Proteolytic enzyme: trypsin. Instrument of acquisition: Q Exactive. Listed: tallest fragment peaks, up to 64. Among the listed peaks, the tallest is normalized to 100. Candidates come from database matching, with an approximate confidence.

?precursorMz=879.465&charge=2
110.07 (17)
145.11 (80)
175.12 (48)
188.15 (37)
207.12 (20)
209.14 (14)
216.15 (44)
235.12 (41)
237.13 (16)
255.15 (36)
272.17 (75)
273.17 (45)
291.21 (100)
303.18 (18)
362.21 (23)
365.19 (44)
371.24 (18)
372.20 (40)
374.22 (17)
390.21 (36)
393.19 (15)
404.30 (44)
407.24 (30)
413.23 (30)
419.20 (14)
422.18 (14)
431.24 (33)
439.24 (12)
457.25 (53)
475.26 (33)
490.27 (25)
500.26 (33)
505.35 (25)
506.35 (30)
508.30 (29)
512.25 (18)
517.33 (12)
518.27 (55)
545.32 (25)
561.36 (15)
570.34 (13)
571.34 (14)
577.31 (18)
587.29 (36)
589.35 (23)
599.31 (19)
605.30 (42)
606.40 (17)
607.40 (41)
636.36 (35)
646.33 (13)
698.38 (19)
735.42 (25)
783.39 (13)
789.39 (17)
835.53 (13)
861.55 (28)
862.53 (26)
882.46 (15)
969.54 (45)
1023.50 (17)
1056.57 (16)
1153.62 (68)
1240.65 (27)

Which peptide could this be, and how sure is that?
[iTRAQ4plex]-ASSQSPSPHVQHVPR
Certainty: 99%
Close rivals: nothing close

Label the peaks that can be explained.
  110.07 immonium H
  145.11 intact tag
  175.12 y1
  188.15 a1
  207.12 internal PH-CO
  209.14 internal HV-CO
  216.15 b1
  235.12 internal PH
  237.13 internal HV
  255.15 y2-NH3
  272.17 y2
  303.18 b2
  362.21 a3
  365.19 internal HVQ
  371.24 y3
  372.20 b3-H2O
  390.21 b3
  419.20 internal PSPH
  490.27 a4
  500.26 b4-H2O
  508.30 y4
  512.25 b9++
  518.27 b4
  577.31 y10++
  587.29 b5-H2O
  599.31 internal PHVQH
  605.30 b5
  636.36 y5
  646.33 internal PSPHVQ
  698.38 internal PHVQHV
  735.42 y6
  789.39 b7
  969.54 y8
  1023.50 b9
  1056.57 y9
  1153.62 y10
  1240.65 y11

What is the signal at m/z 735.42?
The ion y6 gives the peak at m/z 735.42; it corresponds to the last 6 residues (VQHVPR), charge 1+.